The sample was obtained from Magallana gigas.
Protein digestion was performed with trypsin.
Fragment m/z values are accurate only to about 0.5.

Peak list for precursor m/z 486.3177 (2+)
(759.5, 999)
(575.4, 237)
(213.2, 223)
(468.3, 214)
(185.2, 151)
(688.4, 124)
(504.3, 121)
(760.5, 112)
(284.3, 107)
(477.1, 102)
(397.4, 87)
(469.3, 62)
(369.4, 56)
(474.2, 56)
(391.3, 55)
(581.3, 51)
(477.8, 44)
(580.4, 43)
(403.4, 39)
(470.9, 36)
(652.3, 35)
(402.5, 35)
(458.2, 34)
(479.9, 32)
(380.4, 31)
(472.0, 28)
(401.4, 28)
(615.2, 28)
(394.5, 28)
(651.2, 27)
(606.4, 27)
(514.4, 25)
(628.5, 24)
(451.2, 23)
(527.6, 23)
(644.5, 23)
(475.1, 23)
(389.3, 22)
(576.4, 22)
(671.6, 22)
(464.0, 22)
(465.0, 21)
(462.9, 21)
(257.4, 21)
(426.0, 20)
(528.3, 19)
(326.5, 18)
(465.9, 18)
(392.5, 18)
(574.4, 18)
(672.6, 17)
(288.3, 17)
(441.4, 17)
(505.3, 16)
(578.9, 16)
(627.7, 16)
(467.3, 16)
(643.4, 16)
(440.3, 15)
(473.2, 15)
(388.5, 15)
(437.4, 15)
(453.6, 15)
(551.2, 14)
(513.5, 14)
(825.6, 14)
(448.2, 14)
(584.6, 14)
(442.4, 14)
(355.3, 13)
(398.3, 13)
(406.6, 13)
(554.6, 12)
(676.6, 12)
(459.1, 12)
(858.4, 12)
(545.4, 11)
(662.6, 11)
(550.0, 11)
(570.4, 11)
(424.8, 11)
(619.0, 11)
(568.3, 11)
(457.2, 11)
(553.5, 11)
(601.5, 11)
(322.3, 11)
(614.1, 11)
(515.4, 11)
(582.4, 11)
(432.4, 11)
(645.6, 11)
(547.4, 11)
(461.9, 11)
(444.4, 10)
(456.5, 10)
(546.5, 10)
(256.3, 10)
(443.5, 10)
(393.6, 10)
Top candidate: LVAIALPFK (prob. 0.99)
Elemental formula: C49H82N10O10
Intensity explained: 64%
Backbone bonds with an ion: 5 of 8
Annotated peaks:
- 185.2: a2
- 213.2: b2
- 284.3: b3
- 391.3: y3
- 392.5: y3 13C
- 397.4: b4
- 398.3: b4 13C
- 468.3: b5
- 469.3: b5 13C
- 477.1: parent-18(2+)
- 504.3: y4
- 505.3: y4 13C
- 575.4: y5
- 576.4: y5 13C
- 581.3: b6
- 582.4: b6 13C
- 688.4: y6
- 759.5: y7
- 760.5: y7 13C